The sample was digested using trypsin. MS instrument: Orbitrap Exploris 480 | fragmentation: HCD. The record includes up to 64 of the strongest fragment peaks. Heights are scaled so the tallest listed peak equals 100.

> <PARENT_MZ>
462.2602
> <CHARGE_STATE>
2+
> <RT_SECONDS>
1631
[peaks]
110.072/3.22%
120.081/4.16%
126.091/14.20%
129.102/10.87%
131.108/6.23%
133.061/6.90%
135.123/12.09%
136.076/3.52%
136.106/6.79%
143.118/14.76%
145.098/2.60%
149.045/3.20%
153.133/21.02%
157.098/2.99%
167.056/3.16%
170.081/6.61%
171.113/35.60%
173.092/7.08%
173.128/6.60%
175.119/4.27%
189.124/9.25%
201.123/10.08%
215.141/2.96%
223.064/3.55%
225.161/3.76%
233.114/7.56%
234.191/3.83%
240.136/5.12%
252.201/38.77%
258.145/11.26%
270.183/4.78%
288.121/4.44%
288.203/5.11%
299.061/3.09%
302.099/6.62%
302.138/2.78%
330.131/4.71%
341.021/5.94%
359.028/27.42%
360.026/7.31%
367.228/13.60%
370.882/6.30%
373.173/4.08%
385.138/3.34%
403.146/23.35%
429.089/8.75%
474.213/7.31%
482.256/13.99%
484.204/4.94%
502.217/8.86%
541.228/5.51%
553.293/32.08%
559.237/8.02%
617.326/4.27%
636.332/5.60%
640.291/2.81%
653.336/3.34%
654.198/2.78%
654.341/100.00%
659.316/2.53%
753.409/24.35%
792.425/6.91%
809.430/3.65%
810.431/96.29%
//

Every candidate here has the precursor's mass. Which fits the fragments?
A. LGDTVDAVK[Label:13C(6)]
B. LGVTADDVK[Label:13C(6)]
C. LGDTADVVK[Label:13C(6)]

Candidate B. Match counts for b and y ions: 5 for A, 10 for B and 5 for C.

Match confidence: 0.99
Marked peaks: 153.13: y1, 252.20: y2, 367.23: y3, 482.26: y4, 553.29: y5, 654.34: y6, 753.41: y7, 810.43: y8, 171.11: b2, 270.18: b3, 135.12: y1-H2O, 136.11: y1-NH3, 234.19: y2-H2O, 636.33: y6-H2O, 792.43: y8-H2O, 143.12: a2, 129.10: int(GV-CO), 145.10: int(TA-CO), 157.10: int(GV), 173.09: int(TA), 173.13: int(VT-CO), 201.12: int(VT), 240.14: int(GVT-H2O), 258.15: int(GVT), 288.12: int(TAD), 302.10: int(ADD), 330.13: int(DDV), 403.15: int(TADD)